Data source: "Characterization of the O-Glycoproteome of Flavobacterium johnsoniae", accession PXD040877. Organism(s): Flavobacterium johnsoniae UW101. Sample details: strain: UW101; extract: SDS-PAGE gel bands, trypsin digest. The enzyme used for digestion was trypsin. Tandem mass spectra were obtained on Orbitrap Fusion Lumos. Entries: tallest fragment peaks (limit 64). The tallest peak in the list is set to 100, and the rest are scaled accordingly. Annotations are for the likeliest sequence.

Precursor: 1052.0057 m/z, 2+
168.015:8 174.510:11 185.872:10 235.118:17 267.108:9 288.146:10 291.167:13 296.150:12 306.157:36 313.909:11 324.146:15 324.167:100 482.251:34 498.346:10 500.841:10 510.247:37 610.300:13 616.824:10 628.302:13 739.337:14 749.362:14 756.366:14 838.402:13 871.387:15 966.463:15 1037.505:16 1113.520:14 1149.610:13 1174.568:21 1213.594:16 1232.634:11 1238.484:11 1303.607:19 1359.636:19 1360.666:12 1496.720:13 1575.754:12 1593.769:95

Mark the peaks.
- 235.118: PH internal
- 267.108: HE internal
- 291.167: y3
- 296.150: HW-28 internal
- 306.157: b3-18
- 324.146: HW internal
- 324.167: b3
- 482.251: a4
- 510.247: b4
- 610.300: y6-18
- 616.824: b10(2+)
- 628.302: y6
- 739.337: y7-17
- 756.366: y7
- 871.387: y8
- 966.463: y9-18
- 1113.520: y10
- 1232.634: b10
- 1496.720: y13
- 1575.754: y14-18
- 1593.769: y14

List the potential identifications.
VSHWPHFVEIDQAHESGK (99%)

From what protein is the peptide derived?
YD repeat protein (Fjoh_0606, A5FMC0), residues 334 to 351.

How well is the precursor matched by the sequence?
Taking 1052.0058 as the calculated m/z, the error equals -0.1 ppm.

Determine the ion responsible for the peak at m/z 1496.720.
Peak m/z 1496.720 -> y13: the last 13 residues (HFVEIDQAHESGK), charge 1+.

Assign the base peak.
The peak at m/z 324.167 comes from b3, that is, the first 3 residues (VSH), charge 1+.